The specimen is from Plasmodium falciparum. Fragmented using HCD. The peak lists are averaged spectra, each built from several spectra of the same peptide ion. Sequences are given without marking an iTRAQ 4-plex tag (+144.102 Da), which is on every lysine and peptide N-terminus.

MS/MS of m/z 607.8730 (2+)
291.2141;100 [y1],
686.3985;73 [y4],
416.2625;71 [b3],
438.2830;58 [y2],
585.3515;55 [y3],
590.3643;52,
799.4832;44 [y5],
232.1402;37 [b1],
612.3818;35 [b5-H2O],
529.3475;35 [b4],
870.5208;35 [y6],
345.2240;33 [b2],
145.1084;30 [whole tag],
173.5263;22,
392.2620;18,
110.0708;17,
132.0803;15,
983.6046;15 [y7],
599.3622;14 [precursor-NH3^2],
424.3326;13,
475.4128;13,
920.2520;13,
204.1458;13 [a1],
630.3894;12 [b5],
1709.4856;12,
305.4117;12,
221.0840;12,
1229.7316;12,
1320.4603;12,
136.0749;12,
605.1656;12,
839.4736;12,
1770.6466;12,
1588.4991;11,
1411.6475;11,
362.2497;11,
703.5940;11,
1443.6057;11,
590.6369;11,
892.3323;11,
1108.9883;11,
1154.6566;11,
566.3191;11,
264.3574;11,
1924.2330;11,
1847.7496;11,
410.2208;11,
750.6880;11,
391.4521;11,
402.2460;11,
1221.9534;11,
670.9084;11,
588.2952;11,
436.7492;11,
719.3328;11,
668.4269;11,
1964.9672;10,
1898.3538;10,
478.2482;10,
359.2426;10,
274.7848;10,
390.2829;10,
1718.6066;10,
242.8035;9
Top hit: SIALTFFK (prob. 99%)
Mods: only the fixed ones | Molecular formula: C54[13C]6H95N11[15N]2O13 | Share of listed intensity explained: 52% | Order not fixed by the main ion series: none